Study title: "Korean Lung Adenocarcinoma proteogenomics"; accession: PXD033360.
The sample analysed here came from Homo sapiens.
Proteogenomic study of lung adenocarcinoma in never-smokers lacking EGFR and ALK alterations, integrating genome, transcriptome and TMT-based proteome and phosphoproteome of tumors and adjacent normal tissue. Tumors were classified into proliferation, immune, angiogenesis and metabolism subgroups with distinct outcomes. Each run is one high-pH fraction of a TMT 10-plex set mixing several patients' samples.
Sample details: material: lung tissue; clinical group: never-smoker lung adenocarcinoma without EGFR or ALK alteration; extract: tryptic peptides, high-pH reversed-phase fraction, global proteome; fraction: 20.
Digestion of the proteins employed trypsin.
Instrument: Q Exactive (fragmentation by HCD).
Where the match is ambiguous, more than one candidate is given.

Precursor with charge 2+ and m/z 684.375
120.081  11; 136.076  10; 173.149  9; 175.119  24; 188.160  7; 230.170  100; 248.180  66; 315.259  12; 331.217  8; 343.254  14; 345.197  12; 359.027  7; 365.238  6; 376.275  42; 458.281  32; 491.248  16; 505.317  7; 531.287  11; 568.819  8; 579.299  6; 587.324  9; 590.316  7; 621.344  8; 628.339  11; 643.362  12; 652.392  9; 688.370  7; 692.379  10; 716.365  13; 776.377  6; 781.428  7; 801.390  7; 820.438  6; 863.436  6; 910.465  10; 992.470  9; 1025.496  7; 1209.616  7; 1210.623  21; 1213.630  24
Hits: {"(tmt)-LDEEFEK(tmt)": "99%"}
Elemental formula: C56[13C]8H100N10[15N]2O20; Monoisotopic mass: 1366.7386 Da; Explained intensity: 49%
Annotation: imm F (120.08); cleaved tag (230.17); a1 (315.26); b1 (343.25); y1 (376.28); b2 (458.28); y2 (505.32); b3 (587.32); y3 (652.39); a4 (688.37); b4 (716.37); y4 (781.43); b5 (863.44); y5 (910.47); b6 (992.47); y6 (1025.50)